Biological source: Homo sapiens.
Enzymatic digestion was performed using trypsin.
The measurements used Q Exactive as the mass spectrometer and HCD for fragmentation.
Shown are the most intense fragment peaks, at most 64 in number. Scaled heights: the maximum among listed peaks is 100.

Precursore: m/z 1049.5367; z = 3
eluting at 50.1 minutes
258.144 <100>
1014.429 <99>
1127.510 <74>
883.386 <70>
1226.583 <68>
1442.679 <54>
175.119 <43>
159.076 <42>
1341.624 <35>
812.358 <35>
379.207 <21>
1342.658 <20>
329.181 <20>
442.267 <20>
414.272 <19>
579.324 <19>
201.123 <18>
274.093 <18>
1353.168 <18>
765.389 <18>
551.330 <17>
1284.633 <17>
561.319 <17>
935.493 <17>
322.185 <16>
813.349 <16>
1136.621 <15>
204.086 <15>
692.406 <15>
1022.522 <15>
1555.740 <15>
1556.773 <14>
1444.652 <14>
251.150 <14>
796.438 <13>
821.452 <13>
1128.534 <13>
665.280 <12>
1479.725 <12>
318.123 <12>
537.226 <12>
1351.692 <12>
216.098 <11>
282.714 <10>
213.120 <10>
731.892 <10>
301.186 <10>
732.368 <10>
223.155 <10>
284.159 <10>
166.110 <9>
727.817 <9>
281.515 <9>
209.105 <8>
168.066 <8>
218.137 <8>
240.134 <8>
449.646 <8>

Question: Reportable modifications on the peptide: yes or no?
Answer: Yes. Modification list: carbamidomethylation on C26.

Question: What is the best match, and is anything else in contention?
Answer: TGVLAHLEEERDLKITDVIMAFQAMC[+57.0215]R (confident)

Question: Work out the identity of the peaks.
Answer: 258.144 [b3]; 1014.429 [y8]; 1127.510 [y9]; 883.386 [y7]; 1226.583 [y10]; 1442.679 [y12]; 175.119 [y1]; 159.076 [b2]; 1341.624 [y11]; 812.358 [y6]; 442.267 [b5]; 414.272 [a5]; 579.324 [b6]; 1353.168 [y22(2+)]; 551.330 [a6]; 1284.633 [y21(2+)]; 561.319 [b6-18]; 322.185 [int LAH]; 692.406 [b7]; 1555.740 [y13]; 251.150 [int HL]; 796.438 [b14(2+)]; 821.452 [b8]; 665.280 [y5]; 318.123 [y2-17]; 537.226 [y4]; 732.368 [b13(2+)]; 223.155 [int HL-28]; 209.105 [int AH]; 240.134 [b3-18]

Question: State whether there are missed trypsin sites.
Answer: Number missed: 2, directly after R11 and K14.

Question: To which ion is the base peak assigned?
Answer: m/z 258.144 is due to b3, that is, the first 3 residues (TGV), charge 1+.

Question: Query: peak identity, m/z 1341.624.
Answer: m/z 1341.624 = y11; the last 11 residues (DVIMAFQAMCR), charge 1+.

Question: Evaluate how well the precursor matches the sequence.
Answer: Since the calculated m/z is 1049.5314, the error works out to +5.1 ppm.